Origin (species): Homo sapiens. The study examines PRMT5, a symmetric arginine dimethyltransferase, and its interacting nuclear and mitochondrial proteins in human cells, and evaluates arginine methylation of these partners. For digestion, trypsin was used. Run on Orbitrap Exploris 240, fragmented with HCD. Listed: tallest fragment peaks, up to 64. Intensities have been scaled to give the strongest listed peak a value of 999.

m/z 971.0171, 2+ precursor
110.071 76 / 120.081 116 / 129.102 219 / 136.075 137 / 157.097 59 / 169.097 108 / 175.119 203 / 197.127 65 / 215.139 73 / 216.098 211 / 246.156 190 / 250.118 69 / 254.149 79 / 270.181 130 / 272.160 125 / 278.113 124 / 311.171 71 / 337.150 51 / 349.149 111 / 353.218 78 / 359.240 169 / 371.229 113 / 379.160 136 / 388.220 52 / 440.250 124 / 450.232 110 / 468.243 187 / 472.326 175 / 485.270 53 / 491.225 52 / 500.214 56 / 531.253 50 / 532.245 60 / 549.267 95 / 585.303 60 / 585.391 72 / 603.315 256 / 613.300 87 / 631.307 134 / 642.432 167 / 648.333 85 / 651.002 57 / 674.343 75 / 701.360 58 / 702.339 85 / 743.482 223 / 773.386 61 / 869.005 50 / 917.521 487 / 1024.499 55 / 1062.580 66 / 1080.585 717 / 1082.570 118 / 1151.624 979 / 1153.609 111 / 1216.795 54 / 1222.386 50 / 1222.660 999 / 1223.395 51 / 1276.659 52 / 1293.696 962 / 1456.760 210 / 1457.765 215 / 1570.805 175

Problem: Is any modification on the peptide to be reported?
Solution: Yes, specifically propionamide on C11.

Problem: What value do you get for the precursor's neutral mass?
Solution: Taking the proton mass 1.00728 off the m/z and then multiplying by 2 gives 1940.020 Da.

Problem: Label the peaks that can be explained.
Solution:
175.119	y1 +R
246.156	y2 +A
359.240	y3 +L
472.326	y4 +L
642.432	y6 +GL
743.482	y7 +T
917.521	y8 +C(+71.04)
1080.585	y9 +Y
1151.624	y10 +A
1222.660	y11 +A
1293.696	y12 +A
1456.760	y13 +Y
1570.805	y14 +N
157.097	b2 +VG
270.181	b3 +L
371.229	b4 +T
485.270	b5 +N
648.333	b6 +Y
1062.580	y9-H2O
603.315	y11-NH3²⁺
353.218	b4-H2O
468.243	b5-NH3
631.307	b6-NH3
701.360	b7-H2O
702.339	b7-NH3
773.386	b8-NH3
129.102	a2
197.127	int(LT-H2O)
215.139	int(LT)
216.098	int(TN)
250.118	int(NY-CO)
254.149	int(GLT-H2O)
272.160	int(GLT)
278.113	int(NY)
349.149	int(NYA)
379.160	int(TNY)
136.075	imm(Y)
1457.765	y13+i

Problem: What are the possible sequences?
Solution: VGLTNYAAAYC(+71.04)TGLLLAR (90%)